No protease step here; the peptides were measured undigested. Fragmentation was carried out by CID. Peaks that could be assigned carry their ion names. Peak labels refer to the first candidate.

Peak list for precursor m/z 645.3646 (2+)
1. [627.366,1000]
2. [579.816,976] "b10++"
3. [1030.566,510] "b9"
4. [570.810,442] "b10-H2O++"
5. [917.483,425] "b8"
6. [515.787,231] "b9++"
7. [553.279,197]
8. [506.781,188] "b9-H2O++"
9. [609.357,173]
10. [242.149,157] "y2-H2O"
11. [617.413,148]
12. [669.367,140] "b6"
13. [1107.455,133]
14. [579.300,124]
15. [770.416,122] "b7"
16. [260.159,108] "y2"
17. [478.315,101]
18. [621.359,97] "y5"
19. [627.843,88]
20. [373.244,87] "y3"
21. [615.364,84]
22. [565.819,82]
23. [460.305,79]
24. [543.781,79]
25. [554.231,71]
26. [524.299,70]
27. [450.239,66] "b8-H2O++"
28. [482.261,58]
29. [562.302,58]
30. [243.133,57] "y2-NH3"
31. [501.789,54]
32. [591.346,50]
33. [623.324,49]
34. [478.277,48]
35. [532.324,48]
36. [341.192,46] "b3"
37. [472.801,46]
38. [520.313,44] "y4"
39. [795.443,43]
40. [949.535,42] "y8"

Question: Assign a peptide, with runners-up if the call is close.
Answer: SPRLSQTFLQL - near certain

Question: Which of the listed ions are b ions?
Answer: b3, b6, b7, b8, b9 and b10.

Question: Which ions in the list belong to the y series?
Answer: y2, y3, y4, y5 and y8.